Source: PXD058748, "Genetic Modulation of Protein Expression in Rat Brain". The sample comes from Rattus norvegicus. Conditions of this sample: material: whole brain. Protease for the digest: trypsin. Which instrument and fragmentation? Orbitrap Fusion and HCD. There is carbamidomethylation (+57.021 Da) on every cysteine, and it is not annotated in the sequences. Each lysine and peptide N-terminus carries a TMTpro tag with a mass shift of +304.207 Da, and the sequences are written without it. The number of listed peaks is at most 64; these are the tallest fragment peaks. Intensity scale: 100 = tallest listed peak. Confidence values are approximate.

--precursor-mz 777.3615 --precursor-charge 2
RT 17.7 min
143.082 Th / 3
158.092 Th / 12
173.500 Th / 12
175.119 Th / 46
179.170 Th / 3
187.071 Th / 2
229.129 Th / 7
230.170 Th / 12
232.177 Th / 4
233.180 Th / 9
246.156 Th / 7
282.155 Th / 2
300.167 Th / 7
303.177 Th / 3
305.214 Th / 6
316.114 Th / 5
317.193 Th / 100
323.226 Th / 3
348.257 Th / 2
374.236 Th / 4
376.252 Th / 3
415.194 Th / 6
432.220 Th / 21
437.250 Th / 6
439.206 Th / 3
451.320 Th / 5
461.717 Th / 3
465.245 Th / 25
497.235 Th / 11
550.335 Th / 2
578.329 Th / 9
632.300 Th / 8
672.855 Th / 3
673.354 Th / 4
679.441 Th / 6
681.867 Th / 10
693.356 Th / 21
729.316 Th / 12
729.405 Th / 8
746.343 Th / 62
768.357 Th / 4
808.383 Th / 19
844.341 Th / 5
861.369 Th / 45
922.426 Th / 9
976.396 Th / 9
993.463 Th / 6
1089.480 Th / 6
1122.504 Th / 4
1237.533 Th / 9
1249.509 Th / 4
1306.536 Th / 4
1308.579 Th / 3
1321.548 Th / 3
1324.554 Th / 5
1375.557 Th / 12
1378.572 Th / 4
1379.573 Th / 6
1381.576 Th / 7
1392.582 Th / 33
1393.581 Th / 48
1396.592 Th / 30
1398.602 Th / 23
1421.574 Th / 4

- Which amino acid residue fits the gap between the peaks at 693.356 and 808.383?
  It works out to 115.027, which fits aspartate (D) (residue mass 115.027).

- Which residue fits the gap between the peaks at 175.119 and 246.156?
  That is a gap of 71.037, so it matches alanine (A) (residue mass 71.037).

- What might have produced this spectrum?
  {"CLDDNAEDAAR": "very strong, 99%"}

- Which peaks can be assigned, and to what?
    143.082 internal AA
  158.092 y1-NH3
  175.119 y1
  187.071 internal DA
  229.129 y2-NH3
  246.156 y2
  300.167 y3-NH3
  305.214 tag ion
  316.114 internal AED
  317.193 y3
  415.194 y4-NH3
  432.220 y4
  437.250 a1
  465.245 b1
  550.335 a2
  578.329 b2
  632.300 y6
  693.356 b3
  729.316 y7-NH3
  746.343 y7
  768.357 precursor-H2O 2+
  808.383 b4
  844.341 y8-NH3
  861.369 y8
  922.426 b5
  976.396 y9
  993.463 b6
  1089.480 y10
  1122.504 b7
  1237.533 b8
  1308.579 b9